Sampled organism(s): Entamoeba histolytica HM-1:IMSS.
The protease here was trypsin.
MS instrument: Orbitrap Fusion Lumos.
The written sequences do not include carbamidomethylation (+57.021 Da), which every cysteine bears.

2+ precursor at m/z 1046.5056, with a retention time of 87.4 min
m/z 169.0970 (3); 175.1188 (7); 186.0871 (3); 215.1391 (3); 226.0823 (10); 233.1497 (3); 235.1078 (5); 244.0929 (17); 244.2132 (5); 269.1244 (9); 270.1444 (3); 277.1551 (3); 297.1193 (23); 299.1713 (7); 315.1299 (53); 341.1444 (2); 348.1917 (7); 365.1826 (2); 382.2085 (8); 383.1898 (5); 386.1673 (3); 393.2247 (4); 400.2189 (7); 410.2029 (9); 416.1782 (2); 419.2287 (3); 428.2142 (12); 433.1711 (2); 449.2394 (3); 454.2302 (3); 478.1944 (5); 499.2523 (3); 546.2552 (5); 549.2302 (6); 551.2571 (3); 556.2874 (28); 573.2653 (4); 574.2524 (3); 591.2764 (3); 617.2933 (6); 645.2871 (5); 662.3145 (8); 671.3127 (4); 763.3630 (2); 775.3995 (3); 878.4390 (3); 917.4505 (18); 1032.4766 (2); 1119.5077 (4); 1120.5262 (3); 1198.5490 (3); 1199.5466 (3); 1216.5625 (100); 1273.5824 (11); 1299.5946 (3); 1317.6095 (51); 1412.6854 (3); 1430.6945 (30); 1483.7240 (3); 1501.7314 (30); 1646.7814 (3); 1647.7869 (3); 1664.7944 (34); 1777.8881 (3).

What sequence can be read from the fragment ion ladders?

The precursor at m/z 1046.5056, charge 2+, has a neutral mass of 2090.997 Da.

In the y series, reading runs from the C-terminus and begins at water plus a proton (19.018):
y1 175.1188: +156.1010 = R
y3 393.2247: +218.1059 = tentatively A + F, order unknown
y4 556.2874: +163.0627 = Y
y5 671.3127: +115.0253 = D
y7 917.4505: +246.1378 = tentatively F + V, order unknown
y8 1032.4766: +115.0261 = D
y9 1119.5077: +87.0311 = S
y10 1216.5625: +97.0548 = P
y11 1317.6095: +101.0470 = T
y12 1430.6945: +113.0850 = L/I
y13 1501.7314: +71.0369 = A
y14 1664.7944: +163.0630 = Y
y15 1777.8881: +113.0937 = L/I
From: last y ion; to: whole peptide (MH+); difference: 314.12 = a stretch that the mass alone does not identify

b series, N-terminal residue first, counted from a proton (1.007):
b2 244.0929: +243.0856 = tentatively D + Q, or E + N, or G + W, order unknown
b3 315.1299: +71.0370 = A
b4 428.2142: +113.0843 = L/I
b5 591.2764: +163.0622 = Y
b6 662.3145: +71.0381 = A
b7 775.3995: +113.0850 = L/I

Together the steps give {243.0856}ALYALTPSD{246.1378}DY{218.1059}R, with each open stretch written as its mass. L is written for L/I.

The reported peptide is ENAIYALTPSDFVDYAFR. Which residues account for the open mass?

Gap 243.0856 -> EN (243.086)
Gap 246.1378 -> FV (246.137)
Gap 218.1059 -> AF (218.106)
Its calculated mass is 2090.995 Da, and the precursor gives 2090.997.

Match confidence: 0.99
Fragment assignments: 175.1188 -> y1 +R, 393.2247 -> y3 +AF, 556.2874 -> y4 +Y, 671.3127 -> y5 +D, 917.4505 -> y7 +FV, 1032.4766 -> y8 +D, 1119.5077 -> y9 +S, 1216.5625 -> y10 +P, 1317.6095 -> y11 +T, 1430.6945 -> y12 +L, 1501.7314 -> y13 +A, 1664.7944 -> y14 +Y, 1777.8881 -> y15 +I, 244.0929 -> b2 +EN, 315.1299 -> b3 +A, 428.2142 -> b4 +I, 591.2764 -> b5 +Y, 662.3145 -> b6 +A, 775.3995 -> b7 +L, 551.2571 -> y9-18(2+), 1198.5490 -> y10-18, 1199.5466 -> y10-17, 1299.5946 -> y11-18, 1412.6854 -> y12-18, 1483.7240 -> y13-18, 1646.7814 -> y14-18, 226.0823 -> b2-18, 297.1193 -> b3-18, 410.2029 -> b4-18, 573.2653 -> b5-18, 574.2524 -> b5-17, 645.2871 -> b6-17, 400.2189 -> a4, 186.0871 -> internal NA, 215.1391 -> internal LT, 235.1078 -> internal YA, 277.1551 -> internal IY, 299.1713 -> internal NAI, 348.1917 -> internal AIY, 419.2287 -> internal AIYA, 449.2394 -> internal YALT, 546.2552 -> internal PSDFV, 1647.7869 -> y14-18 M+1